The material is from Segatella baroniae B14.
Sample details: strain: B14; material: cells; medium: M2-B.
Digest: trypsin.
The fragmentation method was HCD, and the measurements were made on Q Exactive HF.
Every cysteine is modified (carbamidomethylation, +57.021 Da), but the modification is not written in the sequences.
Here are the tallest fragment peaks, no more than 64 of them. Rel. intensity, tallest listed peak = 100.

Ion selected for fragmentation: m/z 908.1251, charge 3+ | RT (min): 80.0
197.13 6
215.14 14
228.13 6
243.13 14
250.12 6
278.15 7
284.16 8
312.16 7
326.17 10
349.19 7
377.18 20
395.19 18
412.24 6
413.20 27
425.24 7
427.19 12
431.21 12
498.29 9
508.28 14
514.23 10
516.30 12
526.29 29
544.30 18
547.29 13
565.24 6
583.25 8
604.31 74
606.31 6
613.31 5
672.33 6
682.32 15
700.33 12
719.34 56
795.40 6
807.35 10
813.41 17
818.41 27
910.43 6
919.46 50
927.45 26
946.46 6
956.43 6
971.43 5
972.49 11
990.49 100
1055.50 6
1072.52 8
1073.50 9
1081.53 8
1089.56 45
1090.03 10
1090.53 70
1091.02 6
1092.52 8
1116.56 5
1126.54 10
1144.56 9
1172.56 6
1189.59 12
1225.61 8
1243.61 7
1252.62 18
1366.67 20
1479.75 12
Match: ELTSLPGSNASSVLNYVATVDGPTAMK (99%)
Mods: none
Elemental formula: C117H192N30O42S
Monoisotopic mass: 2721.3531 Da
Mass error: +0.1 ppm
Explained intensity: 66%
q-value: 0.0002
From protein: OmpA-related protein (PBR_2166, D8DWT8)
Neutral mass: 2721.353 Da
Order taken from the database: E1-L2, T3-S4, P6-S12, P23-T24, M26-K27
Marked peaks:
197.13 6 ?
215.14 14 a2
228.13 6 LN internal
243.13 14 b2
250.12 6 ?
278.15 7 y2
284.16 8 ?
312.16 7 ?
326.17 10 b3-H2O
349.19 7 y3
377.18 20 NYV internal
395.19 18 ?
412.24 6 ?
413.20 27 b4-H2O
425.24 7 ?
427.19 12 PGSNA internal
431.21 12 b4
498.29 9 ?
508.28 14 ?
514.23 10 PGSNAS internal
516.30 12 a5
526.29 29 b5-H2O
544.30 18 b5
547.29 13 y5
565.24 6 ?
583.25 8 ?
604.31 74 y6
606.31 6 ?
613.31 5 ?
672.33 6 ?
682.32 15 ?
700.33 12 ?
719.34 56 y7
795.40 6 ?
807.35 10 ?
813.41 17 ?
818.41 27 y8
910.43 6 ?
919.46 50 y9
927.45 26 ?
946.46 6 ?
956.43 6 ?
971.43 5 ?
972.49 11 y10-H2O
990.49 100 y10
1055.50 6 ?
1072.52 8 ?
1073.50 9 ?
1081.53 8 y22-NH3²⁺
1089.56 45 y11
1090.03 10 y22²⁺
1090.53 70 ?
1091.02 6 ?
1092.52 8 ?
1116.56 5 ?
1126.54 10 b12-H2O
1144.56 9 b12
1172.56 6 ?
1189.59 12 ?
1225.61 8 b13-H2O
1243.61 7 b13
1252.62 18 y12
1366.67 20 y13
1479.75 12 y14